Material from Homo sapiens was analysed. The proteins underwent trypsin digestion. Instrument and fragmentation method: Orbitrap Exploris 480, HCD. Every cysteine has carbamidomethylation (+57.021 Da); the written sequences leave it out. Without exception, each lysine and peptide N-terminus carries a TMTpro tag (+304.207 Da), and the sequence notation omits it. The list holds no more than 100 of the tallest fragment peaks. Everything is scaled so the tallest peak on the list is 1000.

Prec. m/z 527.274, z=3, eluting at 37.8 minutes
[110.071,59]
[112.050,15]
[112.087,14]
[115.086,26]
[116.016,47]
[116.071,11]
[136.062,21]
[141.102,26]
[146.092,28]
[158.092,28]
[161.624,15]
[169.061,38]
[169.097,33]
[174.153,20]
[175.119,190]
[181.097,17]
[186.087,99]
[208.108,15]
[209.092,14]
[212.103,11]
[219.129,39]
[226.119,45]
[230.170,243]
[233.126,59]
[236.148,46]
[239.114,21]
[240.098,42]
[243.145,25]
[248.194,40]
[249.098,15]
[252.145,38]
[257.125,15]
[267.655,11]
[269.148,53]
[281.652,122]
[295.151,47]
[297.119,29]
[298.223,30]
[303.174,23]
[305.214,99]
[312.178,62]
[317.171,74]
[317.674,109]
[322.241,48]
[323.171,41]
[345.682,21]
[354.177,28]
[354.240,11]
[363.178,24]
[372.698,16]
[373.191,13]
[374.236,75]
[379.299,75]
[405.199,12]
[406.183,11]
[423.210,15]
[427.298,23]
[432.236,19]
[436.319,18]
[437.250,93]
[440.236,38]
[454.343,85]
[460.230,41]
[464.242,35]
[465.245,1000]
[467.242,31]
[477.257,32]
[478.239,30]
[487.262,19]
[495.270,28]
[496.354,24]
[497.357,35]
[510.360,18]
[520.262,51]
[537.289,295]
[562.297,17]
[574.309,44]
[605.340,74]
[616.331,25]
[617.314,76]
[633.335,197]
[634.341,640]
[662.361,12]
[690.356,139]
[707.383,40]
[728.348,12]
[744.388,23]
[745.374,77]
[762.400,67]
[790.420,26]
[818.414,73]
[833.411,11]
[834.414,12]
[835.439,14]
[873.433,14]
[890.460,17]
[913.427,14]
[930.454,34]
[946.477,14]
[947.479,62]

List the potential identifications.
CPAGQQPPQHR - 0.99

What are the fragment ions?
465.245 -> b1, 634.341 -> y5, 537.289 -> y4, 633.335 -> b3, 175.119 -> y1, 690.356 -> b4, 317.674 -> y5^2+, 305.214 -> whole tag, 186.087 -> internal-GQ, 437.250 -> a1, 745.374 -> y6-17, 617.314 -> y5-17, 605.340 -> a3, 818.414 -> b5, 762.400 -> y6, 312.178 -> y2, 947.479 -> y8, 110.071 -> Imm-H, 269.148 -> y4^2+, 520.262 -> y4-17, 295.151 -> y2-17, 226.119 -> internal-QP, 460.230 -> internal-PPQH, 323.171 -> internal-QPP, 440.236 -> y3, 930.454 -> y8-17, 169.097 -> internal-PA, 158.092 -> y1-17, 354.177 -> internal-QQP, 790.420 -> a5, 141.102 -> internal-PA-28, 363.178 -> internal-PQH, 562.297 -> b2, 890.460 -> y7, 257.125 -> internal-QQ, 423.210 -> y3-17, 112.087 -> Imm-R-17, 946.477 -> b6, 873.433 -> y7-17, 373.191 -> y6-17^2+, 662.361 -> a4

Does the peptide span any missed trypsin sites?
Zero.

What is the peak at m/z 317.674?
mz=317.674; ion=y5^2+; description=the last 5 residues (PPQHR), charge 2+